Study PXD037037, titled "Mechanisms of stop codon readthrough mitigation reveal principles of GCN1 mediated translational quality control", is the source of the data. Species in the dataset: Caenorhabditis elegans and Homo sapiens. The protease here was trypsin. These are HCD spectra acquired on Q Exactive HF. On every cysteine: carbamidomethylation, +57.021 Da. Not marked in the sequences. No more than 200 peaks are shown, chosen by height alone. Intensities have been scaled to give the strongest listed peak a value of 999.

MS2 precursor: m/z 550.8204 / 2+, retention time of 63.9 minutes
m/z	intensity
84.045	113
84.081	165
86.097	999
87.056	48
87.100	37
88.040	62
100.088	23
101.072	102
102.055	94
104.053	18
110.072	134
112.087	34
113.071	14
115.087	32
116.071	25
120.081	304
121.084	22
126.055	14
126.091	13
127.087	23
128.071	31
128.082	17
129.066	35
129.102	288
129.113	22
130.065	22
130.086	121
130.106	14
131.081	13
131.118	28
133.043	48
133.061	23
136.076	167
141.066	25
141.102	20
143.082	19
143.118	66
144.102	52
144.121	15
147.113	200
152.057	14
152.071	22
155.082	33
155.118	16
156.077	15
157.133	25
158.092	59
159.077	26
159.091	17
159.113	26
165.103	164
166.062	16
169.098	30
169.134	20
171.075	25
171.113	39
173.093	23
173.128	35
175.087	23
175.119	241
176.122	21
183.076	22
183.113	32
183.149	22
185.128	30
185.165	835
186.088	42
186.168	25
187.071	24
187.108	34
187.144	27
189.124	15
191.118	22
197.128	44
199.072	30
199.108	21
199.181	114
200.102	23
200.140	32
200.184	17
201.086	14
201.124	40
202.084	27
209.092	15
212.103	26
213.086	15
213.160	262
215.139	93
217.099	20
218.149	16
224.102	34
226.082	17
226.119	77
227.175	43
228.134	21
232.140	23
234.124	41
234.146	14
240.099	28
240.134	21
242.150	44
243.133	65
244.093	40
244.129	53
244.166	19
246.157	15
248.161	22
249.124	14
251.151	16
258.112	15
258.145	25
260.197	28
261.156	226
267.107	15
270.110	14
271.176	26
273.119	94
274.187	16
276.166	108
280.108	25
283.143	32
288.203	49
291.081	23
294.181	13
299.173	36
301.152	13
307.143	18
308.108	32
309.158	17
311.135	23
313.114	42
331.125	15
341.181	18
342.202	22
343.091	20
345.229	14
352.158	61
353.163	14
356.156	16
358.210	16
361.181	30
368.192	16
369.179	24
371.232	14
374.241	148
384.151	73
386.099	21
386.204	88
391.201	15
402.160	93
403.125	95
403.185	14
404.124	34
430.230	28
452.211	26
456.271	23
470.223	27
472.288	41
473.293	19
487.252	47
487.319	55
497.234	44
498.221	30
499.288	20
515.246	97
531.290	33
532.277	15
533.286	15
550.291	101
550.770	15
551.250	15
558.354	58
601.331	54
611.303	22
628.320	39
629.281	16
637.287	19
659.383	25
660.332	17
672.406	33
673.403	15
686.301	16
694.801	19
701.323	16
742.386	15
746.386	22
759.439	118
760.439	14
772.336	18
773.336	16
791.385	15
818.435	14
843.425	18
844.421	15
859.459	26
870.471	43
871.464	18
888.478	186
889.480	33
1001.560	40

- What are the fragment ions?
  - imm. E-H2O, 84.045
- imm. K-NH3, 84.081
- imm. L/I, 86.097
- imm. N, 87.056
- imm. L/I isotope, 87.100
- imm. E, 102.055
- y1-H2O, 129.102
- y1-NH3, 130.086
- y1, 147.113
- int(AL-CO), 157.133
- int(NA-CO), 158.092
- int(AL), 185.128
- a2, 185.165
- int(NA), 186.088
- a2 isotope, 186.168
- int(LI-CO), 199.181
- int(IN-CO), 200.140
- int(LI-CO) isotope, 200.184
- int(SN), 202.084
- b2, 213.160
- int(LE-CO), 215.139
- int(LI), 227.175
- int(IN), 228.134
- int(LE), 243.133
- y2-NH3, 244.129
- y2, 261.156
- int(SNA), 273.119
- int(NAL), 299.173
- int(ESN-H2O), 313.114
- int(ESN), 331.125
- b3, 342.202
- y3, 374.241
- int(SNAL), 386.204
- int(ESNA), 402.160
- y4, 487.319
- y5, 558.354
- y6, 672.406
- y6 isotope, 673.403
- y7, 759.439
- y7 isotope, 760.439
- y8-H2O, 870.471
- y8, 888.478
- y8 isotope, 889.480
- y9, 1001.560

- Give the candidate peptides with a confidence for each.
  VLESNALINK
ID confidence: 0.99